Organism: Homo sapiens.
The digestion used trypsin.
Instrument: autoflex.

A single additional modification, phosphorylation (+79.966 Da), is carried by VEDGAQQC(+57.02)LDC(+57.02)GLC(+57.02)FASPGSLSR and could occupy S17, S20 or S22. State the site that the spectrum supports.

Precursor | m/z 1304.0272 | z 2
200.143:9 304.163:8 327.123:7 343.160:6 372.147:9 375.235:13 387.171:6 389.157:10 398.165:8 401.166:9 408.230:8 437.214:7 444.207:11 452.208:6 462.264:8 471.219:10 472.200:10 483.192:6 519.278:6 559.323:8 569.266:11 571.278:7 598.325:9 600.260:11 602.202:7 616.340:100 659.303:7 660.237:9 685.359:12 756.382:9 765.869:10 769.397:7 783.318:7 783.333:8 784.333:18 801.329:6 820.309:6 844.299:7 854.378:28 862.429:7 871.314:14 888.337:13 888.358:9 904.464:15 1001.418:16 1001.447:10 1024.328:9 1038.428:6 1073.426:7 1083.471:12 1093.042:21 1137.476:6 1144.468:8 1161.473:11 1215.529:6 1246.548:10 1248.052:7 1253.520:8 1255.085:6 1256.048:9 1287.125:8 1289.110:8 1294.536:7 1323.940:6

The modification lies on S17, hence VEDGAQQC(+57.02)LDC(+57.02)GLC(+57.02)FAS(+79.97)PGSLSR. y4 at 462.264, y5 at 519.278 and y6 at 616.340: consistent with S17, not with S20. There is a fit between y3 at 375.235, y4 at 462.264 and y6 at 616.340 and S17, and none between y3 at 375.235, y4 at 462.264 and y6 at 616.340 and S22.

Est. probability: 99%
Marked peaks: 372.147 int DGAQ | 375.235 y3 | 401.166 b4 | 444.207 a5 | 462.264 y4 | 472.200 b5 | 519.278 y5 | 598.325 y6-H2O | 600.260 b6 | 616.340 y6 | 685.359 y7-H3PO4 | 783.333 y7 | 854.378 y8 | 871.314 b8-NH3 | 888.358 b8 | 1001.447 b9 | 1083.471 y20-H3PO4^2 | 1144.468 y10-NH3 | 1161.473 y10